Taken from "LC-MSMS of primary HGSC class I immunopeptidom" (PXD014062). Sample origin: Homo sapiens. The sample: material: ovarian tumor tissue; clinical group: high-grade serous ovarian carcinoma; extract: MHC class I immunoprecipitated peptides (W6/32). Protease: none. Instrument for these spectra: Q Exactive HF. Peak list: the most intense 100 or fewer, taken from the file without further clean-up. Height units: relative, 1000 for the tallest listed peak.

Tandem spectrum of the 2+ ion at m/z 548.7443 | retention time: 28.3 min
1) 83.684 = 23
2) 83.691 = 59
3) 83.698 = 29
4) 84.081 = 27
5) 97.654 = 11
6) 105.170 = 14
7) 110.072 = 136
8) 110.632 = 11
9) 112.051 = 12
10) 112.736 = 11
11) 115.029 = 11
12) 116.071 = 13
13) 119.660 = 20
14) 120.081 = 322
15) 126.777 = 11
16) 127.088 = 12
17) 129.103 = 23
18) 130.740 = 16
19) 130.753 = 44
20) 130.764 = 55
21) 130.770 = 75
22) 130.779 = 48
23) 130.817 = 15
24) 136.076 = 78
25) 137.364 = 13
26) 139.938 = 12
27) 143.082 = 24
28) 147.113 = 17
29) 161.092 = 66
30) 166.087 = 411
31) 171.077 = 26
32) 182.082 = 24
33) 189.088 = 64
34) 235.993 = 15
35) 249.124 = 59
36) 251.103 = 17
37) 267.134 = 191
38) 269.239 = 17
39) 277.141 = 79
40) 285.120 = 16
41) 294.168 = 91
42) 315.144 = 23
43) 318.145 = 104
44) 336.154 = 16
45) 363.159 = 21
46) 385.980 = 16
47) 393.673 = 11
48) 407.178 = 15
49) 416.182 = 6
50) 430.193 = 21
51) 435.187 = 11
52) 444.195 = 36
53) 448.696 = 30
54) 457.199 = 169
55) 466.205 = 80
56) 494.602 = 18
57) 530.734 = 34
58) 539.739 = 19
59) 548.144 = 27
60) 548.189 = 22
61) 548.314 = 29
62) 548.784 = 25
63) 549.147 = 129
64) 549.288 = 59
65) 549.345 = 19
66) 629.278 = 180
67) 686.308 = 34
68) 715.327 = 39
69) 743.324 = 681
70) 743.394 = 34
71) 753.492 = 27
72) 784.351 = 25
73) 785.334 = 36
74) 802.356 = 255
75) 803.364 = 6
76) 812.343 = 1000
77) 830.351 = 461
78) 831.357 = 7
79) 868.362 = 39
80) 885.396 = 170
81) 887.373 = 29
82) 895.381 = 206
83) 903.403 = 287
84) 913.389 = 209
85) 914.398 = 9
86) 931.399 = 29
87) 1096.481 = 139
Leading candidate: HRYGDGGSTF
Reliability: very high
Formula: C47H65N15O16 | Share of listed intensity explained: 73% | Backbone bonds with an ion: 6 of 9 | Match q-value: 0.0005 | From protein: Heterogeneous nuclear ribonucleoprotein H (HNRNPH1, P31943) | Residues: 274-283 | Organism: Homo sapiens | Neutral mass: 1095.474 Da
Fragment ions: 110.072 imm. H | 120.081 imm. F | 136.076 imm. Y | 161.092 int. ST-CO | 166.087 y1 | 171.077 int. ST-H2O | 189.088 int. ST | 249.124 y2-H2O | 267.134 y2 | 277.141 b2-NH3 | 294.168 b2 | 315.144 b5++ | 336.154 y3-H2O | 363.159 b7-H2O++ | 457.199 b9-H2O++ | 466.205 b9++ | 539.739 p-H2O++ | 629.278 b5 | 686.308 b6 | 715.327 a7 | 743.324 b7 | 802.356 a8 | 803.364 a8 isotope | 812.343 b8-H2O | 830.351 b8 | 831.357 b8 isotope | 903.403 a9 | 913.389 b9-H2O | 914.398 b9-H2O isotope | 931.399 b9 | 1096.481 p